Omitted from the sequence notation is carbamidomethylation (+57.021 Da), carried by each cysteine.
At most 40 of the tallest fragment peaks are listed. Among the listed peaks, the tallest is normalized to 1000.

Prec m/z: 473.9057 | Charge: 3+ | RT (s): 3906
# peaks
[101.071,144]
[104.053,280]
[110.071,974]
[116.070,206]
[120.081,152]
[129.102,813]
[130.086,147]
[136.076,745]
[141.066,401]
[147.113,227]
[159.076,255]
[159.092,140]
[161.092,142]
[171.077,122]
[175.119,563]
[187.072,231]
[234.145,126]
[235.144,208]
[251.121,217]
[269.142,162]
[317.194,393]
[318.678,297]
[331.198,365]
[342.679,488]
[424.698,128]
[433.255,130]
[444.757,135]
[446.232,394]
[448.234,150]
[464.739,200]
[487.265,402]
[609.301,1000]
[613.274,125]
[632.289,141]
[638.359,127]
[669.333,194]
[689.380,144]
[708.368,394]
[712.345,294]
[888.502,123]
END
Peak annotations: y1+ 175.119; y3+ 317.194; y4+ 446.232; y5+ 609.301; y6+ 708.368; b5+ 613.274; b6+ 712.345; immonium M 104.053; immonium H 110.071; immonium Y 136.076
First choice: HKSEMVVYEAAR (0.98)
Mods: none
Chemical formula: C61H98N18O19S
Theoretical neutral mass: 1418.6976 Da
Mass error: -1.7 ppm
Matched intensity: 43%
Bond coverage: 6 of 11
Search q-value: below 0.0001
Species: Caenorhabditis elegans
Residues whose order the peaks leave open: H1-M5

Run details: Sample from Caenorhabditis elegans. Conditions of this sample: material: whole animals, neuronal proteins labelled by TurboID; genotype: pan-neuronal pkc-1(A160E) gain of function; pan-neuronal TurboID; time: young adult; extract: streptavidin-enriched proteins, total peptides. The digest was prepared with trypsin. Instrument: Q Exactive HF (fragmentation by HCD).